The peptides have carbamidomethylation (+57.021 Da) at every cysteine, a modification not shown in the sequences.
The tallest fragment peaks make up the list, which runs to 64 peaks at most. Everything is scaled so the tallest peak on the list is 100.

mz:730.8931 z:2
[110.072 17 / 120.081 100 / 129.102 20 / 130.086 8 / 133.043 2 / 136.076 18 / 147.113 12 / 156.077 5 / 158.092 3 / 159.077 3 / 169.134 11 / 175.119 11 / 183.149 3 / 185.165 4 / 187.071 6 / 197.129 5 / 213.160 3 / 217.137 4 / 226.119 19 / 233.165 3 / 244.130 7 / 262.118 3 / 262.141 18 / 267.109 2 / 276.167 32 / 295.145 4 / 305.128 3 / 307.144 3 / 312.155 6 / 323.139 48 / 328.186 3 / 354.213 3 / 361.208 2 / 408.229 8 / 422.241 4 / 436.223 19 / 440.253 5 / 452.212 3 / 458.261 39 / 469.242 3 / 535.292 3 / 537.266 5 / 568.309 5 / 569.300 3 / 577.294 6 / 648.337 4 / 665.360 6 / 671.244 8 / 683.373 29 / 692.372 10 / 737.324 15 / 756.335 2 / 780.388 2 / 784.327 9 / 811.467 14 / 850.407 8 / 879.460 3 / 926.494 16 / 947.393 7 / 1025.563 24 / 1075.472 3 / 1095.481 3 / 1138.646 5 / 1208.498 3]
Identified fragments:
120.081	immonium F
129.102	y1-H2O
130.086	y1-NH3
147.113	y1
169.134	internal-PV-CO
185.165	internal-IV-CO
197.129	internal-PV
213.160	internal-IV
226.119	internal-PQ
244.130	y2-H2O
262.141	y2
295.145	a2
305.128	b2-H2O
312.155	internal-PVD
323.139	b2
328.186	internal-IVD
354.213	internal-KPQ
361.208	y3
408.229	a3
422.241	internal-PQPV
436.223	b3
440.253	y4-H2O
458.261	y4
469.242	internal-DKPQ
535.292	b4
537.266	internal-PQPVD
568.309	y5-H2O
665.360	y6-H2O
683.373	y6
811.467	y7
926.494	y8
1025.563	y9
1138.646	y10
Best match: [Formyl]-FFIVDKPQPVDK (confidence 90%)
Modifications: formylation on the N-terminus
Chemical formula: C70H105N15O19
Monoisotopic mass: 1459.7711 Da
Error: +0.4 ppm
Bond coverage: 9 of 11
Taxon: Spodoptera frugiperda

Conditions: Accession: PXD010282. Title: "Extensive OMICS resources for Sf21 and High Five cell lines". Organisms in this study: Spodoptera frugiperda and Trichoplusia ni. Experimental condition: strain: Sf21; material: cells; extract: tryptic peptides, high pH reversed-phase prefractionated; method: MaxQuant Andromeda peak list, HCD FTMS. Protease: trypsin. Note that fragments of known charge are reported as if singly charged.